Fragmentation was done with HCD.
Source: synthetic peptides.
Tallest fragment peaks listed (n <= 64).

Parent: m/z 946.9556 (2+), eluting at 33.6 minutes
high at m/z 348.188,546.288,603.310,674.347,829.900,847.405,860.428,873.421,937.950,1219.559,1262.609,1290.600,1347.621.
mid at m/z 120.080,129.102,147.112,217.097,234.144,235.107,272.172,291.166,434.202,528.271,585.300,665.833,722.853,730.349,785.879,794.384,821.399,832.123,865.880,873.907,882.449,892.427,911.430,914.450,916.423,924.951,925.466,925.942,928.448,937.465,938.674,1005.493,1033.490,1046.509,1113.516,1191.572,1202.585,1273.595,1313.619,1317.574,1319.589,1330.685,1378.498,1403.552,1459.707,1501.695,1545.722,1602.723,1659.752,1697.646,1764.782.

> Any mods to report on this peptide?
Negative.

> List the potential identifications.
FSAQEQRWWAGPTGGSK
Confidence: near certain

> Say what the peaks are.
120.08 imm. F
129.10 y1-H2O
147.11 y1
217.10 b2-H2O
234.14 y2
235.11 b2
291.17 y3
348.19 y4
434.20 b4
528.27 y6-H2O
546.29 y6
585.30 y7-H2O
603.31 y7
665.83 y12 2+
674.35 y8
722.85 b12 2+
730.35 y13 2+
785.88 y14-NH3 2+
794.38 y14 2+
821.40 y15-NH3 2+
829.90 y15 2+
847.41 b7
860.43 y9
873.42 y16 2+
873.91 b16 2+
937.95 precursor-H2O 2+
1005.49 a8
1033.49 b8
1046.51 y10
1191.57 a9
1202.59 y11
1219.56 b9
1262.61 a10
1273.60 b10-NH3
1290.60 b10
1313.62 y12-NH3
1330.69 y12
1347.62 b11
1459.71 y13
1545.72 b13
1602.72 b14
1659.75 b15

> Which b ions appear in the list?
b2, b4, b7, b8, b9, b10, b11, b12, b13, b14, b15 and b16.

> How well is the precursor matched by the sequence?
Error in ppm: +0.1 (calculated m/z 946.9555).

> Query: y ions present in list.
y1, y2, y3, y4, y6, y7, y8, y9, y10, y11, y12, y13, y14, y15 and y16.